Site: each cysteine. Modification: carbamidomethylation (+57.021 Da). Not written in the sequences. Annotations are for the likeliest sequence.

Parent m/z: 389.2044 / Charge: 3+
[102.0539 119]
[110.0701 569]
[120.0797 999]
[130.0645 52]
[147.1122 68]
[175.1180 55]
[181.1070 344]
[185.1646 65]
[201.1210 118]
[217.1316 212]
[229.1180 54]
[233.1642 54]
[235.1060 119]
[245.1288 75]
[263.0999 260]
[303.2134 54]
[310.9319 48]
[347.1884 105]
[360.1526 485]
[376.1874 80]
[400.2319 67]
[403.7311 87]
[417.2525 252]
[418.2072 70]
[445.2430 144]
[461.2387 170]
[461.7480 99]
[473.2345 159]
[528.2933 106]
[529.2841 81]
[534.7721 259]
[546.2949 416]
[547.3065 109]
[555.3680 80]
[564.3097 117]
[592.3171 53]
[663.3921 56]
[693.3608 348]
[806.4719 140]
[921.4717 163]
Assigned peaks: 102.0539 [Imm-E] | 120.0797 [Imm-F] | 147.1122 [y1+] | 201.1210 [DL-CO internal] | 217.1316 [a2+] | 229.1180 [DL internal] | 235.1060 [FD-CO internal] | 245.1288 [b2+] | 263.0999 [FD internal] | 303.2134 [y2+] | 347.1884 [y5++] | 360.1526 [b3+] | 400.2319 [y3-NH3+] | 403.7311 [y6++] | 417.2525 [y3+] | 445.2430 [a4+] | 461.2387 [y7++] | 473.2345 [b4+] | 528.2933 [y4-H2O+] | 534.7721 [y8++] | 546.2949 [y4+] | 693.3608 [y5+] | 921.4717 [y7+]
Match: PFDLFENRK
Confidence: almost certain
Chemical formula: C54H80N14O15 | Theoretical neutral mass: 1164.5928 Da | Precursor error: -1.2 ppm | Bonds covered: 8 of 8 | Source protein: Heat shock protein HSP 90-alpha (HSP90AA1, P07900) | Position in protein: 348-356 | Organism: Homo sapiens | Residues whose order the peaks leave open: none

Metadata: The sample derives from Homo sapiens. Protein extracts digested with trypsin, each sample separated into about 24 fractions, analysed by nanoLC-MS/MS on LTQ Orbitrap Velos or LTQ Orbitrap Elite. Fragmentation type: HCD.